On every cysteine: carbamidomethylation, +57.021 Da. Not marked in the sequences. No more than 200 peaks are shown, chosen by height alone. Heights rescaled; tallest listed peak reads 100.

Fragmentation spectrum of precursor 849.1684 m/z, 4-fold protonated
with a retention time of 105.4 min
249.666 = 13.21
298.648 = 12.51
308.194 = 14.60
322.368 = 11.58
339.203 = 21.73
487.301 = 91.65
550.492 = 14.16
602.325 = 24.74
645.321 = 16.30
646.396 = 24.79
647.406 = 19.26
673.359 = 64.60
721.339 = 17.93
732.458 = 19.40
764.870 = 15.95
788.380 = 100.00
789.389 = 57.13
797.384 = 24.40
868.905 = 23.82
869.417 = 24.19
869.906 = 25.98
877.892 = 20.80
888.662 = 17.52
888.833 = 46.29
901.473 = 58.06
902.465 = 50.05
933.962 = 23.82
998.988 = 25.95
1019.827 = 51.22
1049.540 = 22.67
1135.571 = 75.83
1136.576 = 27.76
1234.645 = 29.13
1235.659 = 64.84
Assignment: LPQPPICTIDVYM(ox)IMVKCWMIDADSRPK
Confidence in the match: tentative, 60%
Also possible: LPQPPICTIDVYMIM(ox)VKCWMIDADSRPK (doubtful, 25%); LPQPPICTIDVYMIMVKCWM(ox)IDADSRPK (doubtful, 5%)
Positional isomers that this scan does not fully resolve.
Protein match: Epidermal growth factor receptor (EGFR, P00533)
Location: 933-960
Protein's organism: Homo sapiens
Annotated peaks (first sequence):
487.301,y4
602.325,y5
673.359,y6
788.380,y7
901.473,y8
868.905,y14++
998.988,y16++
339.203,b3
646.396,b6
1135.571,b10
1234.645,b11
308.194,PPI internal
789.389,y7 M+1
1136.576,b10 M+1

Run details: Sample from Homo sapiens. Enzymatic digestion was performed using trypsin. Dissociation method: HCD.